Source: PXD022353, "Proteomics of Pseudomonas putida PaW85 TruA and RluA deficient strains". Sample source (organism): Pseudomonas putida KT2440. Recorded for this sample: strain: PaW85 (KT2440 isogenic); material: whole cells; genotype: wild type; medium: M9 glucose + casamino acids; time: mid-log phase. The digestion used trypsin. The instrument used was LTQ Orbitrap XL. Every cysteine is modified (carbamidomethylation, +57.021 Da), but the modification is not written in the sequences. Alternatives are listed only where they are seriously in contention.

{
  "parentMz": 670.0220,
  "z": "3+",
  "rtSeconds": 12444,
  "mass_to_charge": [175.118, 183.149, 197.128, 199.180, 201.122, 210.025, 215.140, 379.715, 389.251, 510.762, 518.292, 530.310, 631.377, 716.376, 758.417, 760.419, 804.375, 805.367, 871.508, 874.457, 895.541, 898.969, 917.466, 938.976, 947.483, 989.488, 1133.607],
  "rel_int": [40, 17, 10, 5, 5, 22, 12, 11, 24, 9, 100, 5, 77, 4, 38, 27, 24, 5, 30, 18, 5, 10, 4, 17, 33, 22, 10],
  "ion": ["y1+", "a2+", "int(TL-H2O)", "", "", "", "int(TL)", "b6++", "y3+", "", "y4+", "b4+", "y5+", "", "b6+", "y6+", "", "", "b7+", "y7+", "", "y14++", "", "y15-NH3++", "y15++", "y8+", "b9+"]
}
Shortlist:
1) LPYRIDLFDNEIETLR at M+1 0.90
Mods: none
Explained intensity: 86%
Bonds covered: 12 of 15
Order not shown by the fragments: Y3-R4, I5-D6, T14-L15